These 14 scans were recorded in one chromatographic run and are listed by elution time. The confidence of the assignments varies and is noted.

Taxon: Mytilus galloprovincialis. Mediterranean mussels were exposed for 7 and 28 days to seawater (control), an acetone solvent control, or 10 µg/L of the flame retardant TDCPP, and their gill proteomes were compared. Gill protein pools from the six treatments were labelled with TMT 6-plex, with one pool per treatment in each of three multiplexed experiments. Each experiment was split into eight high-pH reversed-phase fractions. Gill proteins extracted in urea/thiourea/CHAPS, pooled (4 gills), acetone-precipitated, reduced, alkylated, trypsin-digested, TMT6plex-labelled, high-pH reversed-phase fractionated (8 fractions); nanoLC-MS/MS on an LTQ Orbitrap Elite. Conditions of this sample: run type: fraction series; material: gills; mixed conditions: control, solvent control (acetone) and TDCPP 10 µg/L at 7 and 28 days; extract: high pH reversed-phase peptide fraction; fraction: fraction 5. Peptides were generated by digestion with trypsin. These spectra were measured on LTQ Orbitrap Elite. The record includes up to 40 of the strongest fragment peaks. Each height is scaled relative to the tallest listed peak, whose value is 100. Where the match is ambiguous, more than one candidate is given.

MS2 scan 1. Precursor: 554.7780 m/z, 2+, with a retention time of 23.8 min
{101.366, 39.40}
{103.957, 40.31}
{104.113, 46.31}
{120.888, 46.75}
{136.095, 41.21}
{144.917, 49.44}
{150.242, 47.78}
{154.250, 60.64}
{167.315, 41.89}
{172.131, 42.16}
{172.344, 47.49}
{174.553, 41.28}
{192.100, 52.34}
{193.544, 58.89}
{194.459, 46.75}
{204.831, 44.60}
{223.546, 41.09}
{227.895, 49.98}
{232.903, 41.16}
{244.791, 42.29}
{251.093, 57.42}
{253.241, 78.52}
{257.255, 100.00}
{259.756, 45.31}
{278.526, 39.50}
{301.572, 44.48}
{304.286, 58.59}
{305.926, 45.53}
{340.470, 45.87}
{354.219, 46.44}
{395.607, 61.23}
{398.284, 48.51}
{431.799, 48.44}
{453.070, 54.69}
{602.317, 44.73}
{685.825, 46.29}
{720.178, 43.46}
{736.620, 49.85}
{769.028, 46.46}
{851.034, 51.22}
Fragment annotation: none made
Candidate: unidentified
Measured neutral mass: 1107.541 Da

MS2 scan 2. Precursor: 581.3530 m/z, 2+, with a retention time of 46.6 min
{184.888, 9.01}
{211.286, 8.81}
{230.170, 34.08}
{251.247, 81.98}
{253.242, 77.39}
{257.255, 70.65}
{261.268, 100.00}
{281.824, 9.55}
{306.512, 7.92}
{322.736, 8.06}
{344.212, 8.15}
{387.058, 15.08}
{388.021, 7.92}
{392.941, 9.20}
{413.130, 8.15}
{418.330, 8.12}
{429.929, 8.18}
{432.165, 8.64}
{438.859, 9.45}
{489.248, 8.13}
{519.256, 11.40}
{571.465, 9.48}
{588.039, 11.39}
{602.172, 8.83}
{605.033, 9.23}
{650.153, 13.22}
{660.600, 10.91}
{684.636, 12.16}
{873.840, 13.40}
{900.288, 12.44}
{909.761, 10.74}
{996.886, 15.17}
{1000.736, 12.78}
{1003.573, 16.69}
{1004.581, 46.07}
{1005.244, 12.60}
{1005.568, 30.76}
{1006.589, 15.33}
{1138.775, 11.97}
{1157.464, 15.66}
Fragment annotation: none made
Candidate: unknown
Measured neutral mass: 1160.691 Da

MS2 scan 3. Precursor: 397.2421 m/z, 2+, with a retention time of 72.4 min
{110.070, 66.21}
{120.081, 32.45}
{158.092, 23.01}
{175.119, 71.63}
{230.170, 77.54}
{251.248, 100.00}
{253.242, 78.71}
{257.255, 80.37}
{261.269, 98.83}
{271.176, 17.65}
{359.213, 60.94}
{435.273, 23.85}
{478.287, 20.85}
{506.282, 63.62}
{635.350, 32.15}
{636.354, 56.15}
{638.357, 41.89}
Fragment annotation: none made
Candidate: unknown
Measured neutral mass: 792.470 Da

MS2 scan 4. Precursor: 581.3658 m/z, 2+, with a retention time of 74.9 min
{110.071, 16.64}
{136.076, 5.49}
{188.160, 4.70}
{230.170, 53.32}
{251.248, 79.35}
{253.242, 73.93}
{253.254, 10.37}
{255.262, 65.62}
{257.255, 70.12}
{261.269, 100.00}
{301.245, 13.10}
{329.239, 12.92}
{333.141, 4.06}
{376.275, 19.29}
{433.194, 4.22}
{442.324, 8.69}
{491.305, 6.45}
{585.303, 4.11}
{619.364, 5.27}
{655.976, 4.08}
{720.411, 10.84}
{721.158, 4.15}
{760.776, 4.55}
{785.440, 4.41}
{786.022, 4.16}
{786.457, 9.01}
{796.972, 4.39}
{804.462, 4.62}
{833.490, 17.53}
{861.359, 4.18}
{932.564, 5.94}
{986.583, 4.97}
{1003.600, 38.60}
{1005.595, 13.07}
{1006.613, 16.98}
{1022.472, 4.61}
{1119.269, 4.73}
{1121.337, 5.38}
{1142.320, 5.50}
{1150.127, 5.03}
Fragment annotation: none made
Candidate: no peptide assigned
Measured neutral mass: 1160.717 Da

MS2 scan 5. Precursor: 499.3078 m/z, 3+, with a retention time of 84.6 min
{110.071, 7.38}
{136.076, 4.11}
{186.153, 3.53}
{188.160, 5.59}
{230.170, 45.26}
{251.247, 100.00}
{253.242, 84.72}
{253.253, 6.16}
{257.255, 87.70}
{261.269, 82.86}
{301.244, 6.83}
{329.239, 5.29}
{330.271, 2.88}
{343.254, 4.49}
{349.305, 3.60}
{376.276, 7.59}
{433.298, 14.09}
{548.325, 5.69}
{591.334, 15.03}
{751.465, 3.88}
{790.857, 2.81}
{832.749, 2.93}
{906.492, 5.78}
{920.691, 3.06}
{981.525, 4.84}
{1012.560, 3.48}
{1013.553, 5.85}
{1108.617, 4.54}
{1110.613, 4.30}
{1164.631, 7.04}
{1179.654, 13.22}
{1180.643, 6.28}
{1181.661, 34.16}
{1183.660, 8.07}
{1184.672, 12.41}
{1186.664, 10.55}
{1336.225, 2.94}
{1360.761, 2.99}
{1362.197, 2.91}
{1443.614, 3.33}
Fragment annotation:
376.276: y1 +K[TMT6plex]
433.298: y2 +G
548.325: y3 +D
329.239: b1 +[TMT6plex]-V
591.334: b3 +FD
301.244: a1
230.170: cleaved tag
Candidate: [TMT6plex]-VFDK[TMT6plex]DGK[TMT6plex]
ID confidence: 75%
Alternative assignments: n/a
Measured neutral mass: 1494.902 Da

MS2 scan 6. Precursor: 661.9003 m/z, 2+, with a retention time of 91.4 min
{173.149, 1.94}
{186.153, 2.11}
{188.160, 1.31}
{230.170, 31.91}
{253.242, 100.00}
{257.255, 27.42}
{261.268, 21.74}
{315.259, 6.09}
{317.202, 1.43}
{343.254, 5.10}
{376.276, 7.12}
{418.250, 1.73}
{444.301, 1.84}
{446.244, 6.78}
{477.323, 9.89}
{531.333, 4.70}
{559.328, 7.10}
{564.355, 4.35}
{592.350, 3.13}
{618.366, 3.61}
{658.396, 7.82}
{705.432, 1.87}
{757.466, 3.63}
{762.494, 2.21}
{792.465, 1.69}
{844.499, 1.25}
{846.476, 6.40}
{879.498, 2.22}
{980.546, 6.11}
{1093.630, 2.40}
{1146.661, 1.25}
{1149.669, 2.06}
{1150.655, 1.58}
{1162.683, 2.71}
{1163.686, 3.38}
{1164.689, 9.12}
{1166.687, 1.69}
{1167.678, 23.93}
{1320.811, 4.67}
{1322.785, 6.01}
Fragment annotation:
376.276: y1 +K[TMT6plex]
592.350: y3 +SE
705.432: y4 +L
792.465: y5 +S
980.546: y7 +ST
343.254: b1 +[TMT6plex]-L
531.333: b3 +ST
618.366: b4 +S
315.259: a1
1322.785: parent
230.170: cleaved tag
Candidate: [TMT6plex]-LSTSLSEK[TMT6plex]
ID confidence: 65%
Alternative assignments: [TMT6plex]-LTSSLSEK[TMT6plex] - 5%
The peaks leave doubt about the order of one residue pair.
Measured neutral mass: 1321.786 Da
Likely also present: [TMT6plex]-SELVVSTK[TMT6plex] (2+), giving b2 446.244, y2 477.323, b3 559.328, y3 564.355, b4 658.396, b5 757.466, y5 762.494, b6 844.499

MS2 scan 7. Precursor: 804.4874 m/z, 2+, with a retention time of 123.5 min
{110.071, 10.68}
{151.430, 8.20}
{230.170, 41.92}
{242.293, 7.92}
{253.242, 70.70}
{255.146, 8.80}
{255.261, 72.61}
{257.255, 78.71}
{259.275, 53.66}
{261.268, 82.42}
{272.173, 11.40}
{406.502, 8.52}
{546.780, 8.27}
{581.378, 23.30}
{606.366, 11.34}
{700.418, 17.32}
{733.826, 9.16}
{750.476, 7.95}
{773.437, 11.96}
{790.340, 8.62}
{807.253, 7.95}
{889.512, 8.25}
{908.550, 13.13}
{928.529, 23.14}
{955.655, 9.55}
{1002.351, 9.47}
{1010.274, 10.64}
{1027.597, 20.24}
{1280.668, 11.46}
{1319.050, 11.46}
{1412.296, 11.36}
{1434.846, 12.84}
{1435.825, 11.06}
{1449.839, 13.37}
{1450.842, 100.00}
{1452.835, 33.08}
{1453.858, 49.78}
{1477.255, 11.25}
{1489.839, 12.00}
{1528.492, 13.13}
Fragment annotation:
272.173: y2 +PR
581.378: y5 +PVI
908.550: y8 +VEV
700.418: b4
928.529: b6 +VE
1027.597: b7 +V
255.146: y2-NH3
230.170: cleaved tag
Candidate: [Acetyl]-ATQK[TMT6plex]VEVPVIPR
ID confidence: 70%
Alternative assignments: n/a
Measured neutral mass: 1606.960 Da

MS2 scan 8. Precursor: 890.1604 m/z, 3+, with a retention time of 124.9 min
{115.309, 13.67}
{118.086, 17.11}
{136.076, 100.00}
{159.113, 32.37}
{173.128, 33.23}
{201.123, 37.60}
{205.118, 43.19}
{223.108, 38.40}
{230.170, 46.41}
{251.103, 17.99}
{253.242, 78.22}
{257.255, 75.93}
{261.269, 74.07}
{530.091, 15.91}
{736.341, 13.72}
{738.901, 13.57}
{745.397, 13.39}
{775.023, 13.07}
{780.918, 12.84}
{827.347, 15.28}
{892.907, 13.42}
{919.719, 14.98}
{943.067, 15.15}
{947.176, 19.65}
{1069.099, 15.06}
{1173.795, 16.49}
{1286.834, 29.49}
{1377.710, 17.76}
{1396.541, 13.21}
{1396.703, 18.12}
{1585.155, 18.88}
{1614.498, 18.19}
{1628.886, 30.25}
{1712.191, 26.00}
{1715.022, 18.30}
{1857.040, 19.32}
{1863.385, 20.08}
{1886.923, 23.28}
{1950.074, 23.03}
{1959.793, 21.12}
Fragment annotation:
118.086: y1 +V
205.118: y2 +S
1286.834: b5
943.067: b11(2+)
136.076: Y immonium
230.170: cleaved tag
Candidate: [TMT6plex]-LK[TMT6plex]K[TMT6plex]DNPESEGVSYESLSV
ID confidence: 60%
Alternative assignments: n/a
Measured neutral mass: 2667.459 Da

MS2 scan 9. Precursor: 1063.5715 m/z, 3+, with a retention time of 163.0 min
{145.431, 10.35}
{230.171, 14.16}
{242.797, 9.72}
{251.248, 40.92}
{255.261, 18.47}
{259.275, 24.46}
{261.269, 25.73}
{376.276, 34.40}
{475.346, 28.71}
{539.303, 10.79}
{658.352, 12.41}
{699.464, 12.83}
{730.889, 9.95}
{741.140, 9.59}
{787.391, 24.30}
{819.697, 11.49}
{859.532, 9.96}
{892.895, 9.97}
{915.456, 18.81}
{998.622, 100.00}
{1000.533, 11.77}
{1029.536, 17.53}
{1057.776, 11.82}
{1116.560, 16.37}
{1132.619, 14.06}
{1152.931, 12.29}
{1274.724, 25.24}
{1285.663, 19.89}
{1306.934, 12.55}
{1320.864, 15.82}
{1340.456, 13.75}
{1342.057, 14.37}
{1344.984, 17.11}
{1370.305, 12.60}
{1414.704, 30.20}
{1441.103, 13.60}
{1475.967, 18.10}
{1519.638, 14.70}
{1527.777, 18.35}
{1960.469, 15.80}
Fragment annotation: none made
Candidate: no confident match
Measured neutral mass: 3187.693 Da

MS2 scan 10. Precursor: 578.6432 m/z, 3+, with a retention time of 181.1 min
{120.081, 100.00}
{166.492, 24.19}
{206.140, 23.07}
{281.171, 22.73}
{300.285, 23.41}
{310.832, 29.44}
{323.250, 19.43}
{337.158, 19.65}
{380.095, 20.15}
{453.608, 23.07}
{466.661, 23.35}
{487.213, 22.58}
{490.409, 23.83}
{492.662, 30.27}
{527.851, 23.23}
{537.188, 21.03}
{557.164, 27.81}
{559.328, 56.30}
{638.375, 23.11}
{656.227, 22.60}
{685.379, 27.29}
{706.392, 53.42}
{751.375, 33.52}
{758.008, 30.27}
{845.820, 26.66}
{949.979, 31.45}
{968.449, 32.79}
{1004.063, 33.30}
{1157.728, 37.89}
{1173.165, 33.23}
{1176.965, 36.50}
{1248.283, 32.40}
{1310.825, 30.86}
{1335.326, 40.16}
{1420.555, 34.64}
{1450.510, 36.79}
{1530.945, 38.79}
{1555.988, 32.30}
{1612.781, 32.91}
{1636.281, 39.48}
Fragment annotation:
638.375: y3 +FDK[TMT6plex]
559.328: b3 +[TMT6plex]-VTE
706.392: b4 +F
120.081: F immonium
Candidate: [TMT6plex]-VTEFFQDFDK[TMT6plex]
ID confidence: 35%
Alternative assignments: n/a
Measured neutral mass: 1732.908 Da

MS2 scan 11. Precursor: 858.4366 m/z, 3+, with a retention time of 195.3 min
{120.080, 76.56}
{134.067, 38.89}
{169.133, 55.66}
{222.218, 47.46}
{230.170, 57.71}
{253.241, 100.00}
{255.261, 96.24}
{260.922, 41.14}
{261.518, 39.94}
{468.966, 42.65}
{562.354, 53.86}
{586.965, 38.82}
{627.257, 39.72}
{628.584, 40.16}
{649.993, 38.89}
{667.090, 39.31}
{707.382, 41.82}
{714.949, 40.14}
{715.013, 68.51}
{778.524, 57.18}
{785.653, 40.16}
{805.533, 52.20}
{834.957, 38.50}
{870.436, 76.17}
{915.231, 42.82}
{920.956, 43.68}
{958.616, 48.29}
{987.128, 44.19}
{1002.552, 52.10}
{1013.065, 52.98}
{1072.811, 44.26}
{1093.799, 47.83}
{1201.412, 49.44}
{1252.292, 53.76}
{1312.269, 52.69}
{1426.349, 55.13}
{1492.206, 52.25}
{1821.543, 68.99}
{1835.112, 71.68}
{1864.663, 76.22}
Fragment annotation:
707.382: y4
870.436: y5 +Y
1002.552: b6
120.080: F immonium
230.170: cleaved tag
Candidate: [TMT6plex]-IHIDFFNFEDPVYEDSK[TMT6plex]
ID confidence: 50%
Alternative assignments: n/a
Measured neutral mass: 2572.288 Da

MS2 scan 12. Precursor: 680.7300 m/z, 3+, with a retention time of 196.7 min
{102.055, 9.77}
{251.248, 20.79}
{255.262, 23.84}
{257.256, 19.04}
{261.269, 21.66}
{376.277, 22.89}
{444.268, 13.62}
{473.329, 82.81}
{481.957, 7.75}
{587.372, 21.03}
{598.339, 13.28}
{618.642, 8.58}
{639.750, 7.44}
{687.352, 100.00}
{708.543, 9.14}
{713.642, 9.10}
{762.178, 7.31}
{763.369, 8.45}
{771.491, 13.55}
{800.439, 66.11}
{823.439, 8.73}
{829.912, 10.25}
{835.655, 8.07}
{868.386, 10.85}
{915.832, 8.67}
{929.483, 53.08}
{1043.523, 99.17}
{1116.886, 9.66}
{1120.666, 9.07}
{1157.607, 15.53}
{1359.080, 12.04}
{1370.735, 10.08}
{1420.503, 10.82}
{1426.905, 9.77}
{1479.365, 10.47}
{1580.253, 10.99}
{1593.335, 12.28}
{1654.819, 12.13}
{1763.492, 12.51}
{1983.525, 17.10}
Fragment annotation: none made
Candidate: none found
Measured neutral mass: 2039.168 Da

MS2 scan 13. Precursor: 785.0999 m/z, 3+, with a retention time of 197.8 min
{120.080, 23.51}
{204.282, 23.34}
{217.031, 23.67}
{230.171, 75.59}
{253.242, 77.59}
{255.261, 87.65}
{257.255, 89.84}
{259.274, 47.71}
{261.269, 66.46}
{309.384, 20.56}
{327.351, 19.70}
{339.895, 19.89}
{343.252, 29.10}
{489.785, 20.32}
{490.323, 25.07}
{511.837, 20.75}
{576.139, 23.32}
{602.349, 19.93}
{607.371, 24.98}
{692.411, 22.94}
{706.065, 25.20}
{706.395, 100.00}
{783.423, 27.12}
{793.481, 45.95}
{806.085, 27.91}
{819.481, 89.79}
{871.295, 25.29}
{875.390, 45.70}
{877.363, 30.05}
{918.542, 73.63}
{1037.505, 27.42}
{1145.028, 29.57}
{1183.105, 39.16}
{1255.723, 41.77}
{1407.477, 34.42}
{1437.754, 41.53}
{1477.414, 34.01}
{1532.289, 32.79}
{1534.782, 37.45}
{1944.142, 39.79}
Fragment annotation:
692.411: y3 +C[Carbamidomethyl]RK[TMT6plex]
1534.782: y11
343.252: b1 +[TMT6plex]-L
490.323: b2 +F
706.395: b4 +TD
819.481: b5 +L
918.542: b6 +V
120.080: F immonium
230.171: cleaved tag
Candidate: [TMT6plex]-LFTDLVVSLEAEDC[Carbamidomethyl]RK[TMT6plex]
ID confidence: 75%
Alternative assignments: n/a
Measured neutral mass: 2352.278 Da

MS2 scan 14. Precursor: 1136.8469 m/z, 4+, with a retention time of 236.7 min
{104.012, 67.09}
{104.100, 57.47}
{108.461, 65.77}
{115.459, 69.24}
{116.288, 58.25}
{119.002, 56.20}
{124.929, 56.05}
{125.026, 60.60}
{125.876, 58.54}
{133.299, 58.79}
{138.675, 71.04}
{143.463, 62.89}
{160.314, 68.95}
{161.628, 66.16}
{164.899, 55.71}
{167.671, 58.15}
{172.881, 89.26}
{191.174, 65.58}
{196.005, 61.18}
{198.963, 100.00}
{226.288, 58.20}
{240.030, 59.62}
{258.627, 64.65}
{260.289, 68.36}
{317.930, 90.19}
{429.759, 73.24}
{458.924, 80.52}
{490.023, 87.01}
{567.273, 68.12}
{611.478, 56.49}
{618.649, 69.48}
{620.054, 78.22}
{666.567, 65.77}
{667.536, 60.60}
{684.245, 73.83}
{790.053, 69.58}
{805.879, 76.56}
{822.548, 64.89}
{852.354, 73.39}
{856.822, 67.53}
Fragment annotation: none made
Candidate: no reliable match
Measured neutral mass: 4543.358 Da